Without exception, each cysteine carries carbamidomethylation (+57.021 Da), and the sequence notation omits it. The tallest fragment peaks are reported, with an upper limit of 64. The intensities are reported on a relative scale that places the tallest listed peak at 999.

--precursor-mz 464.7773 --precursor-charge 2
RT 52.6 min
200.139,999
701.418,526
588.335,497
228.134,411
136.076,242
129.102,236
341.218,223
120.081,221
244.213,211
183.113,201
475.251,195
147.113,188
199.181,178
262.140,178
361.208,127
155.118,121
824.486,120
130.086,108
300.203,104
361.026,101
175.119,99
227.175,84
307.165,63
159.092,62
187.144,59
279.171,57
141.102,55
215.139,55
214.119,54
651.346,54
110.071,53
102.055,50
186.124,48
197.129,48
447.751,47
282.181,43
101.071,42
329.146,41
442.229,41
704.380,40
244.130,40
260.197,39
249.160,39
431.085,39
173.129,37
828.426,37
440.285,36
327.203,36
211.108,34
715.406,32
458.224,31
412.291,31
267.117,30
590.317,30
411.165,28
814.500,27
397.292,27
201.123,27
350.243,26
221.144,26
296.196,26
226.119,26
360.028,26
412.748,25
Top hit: NLILNVDK
Confidence in the match: 99%
Not ruled out: none close
Modified residues: none
Calculated monoisotopic mass: 927.5389 Da
Explained intensity: 62%
Backbone bonds with an ion: 7 of 7
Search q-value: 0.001
Precursor neutral mass: 927.540 Da
Stretches of unproven order: none
Annotation:
y1-H2O	129.102
y1-NH3	130.086
y1	147.113
internal NV-CO	186.124
internal LI-CO	199.181
a2	200.139
b2-NH3	211.108
internal NV	214.119
internal LI	227.175
b2	228.134
y2-H2O	244.130
y2	262.140
internal LNV	327.203
internal NVD	329.146
b3	341.218
y3	361.208
internal ILNV	440.285
internal LNVD	442.229
y4-NH3	458.224
y4	475.251
y5	588.335
y6	701.418
y7	814.500

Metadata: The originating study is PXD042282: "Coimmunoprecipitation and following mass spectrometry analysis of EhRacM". The sample is from Entamoeba histolytica HM-1:IMSS. DSP crosslinking, anti-HA agarose immunoprecipitation, HA-peptide elution; SP3 cleanup, reduction/alkylation, on-bead trypsin digestion; nanoLC C18 reverse-phase, Orbitrap Fusion Lumos DDA with HCD; Mascot/Scaffold search. Experimental condition: strain: HM-1:IMSS; material: trophozoites; genotype: HA-EhRacM overexpression; treatment: DSP crosslinking; medium: BIS medium; extract: anti-HA co-immunoprecipitation eluate. Enzyme: trypsin. Acquisition was done on Orbitrap Fusion Lumos.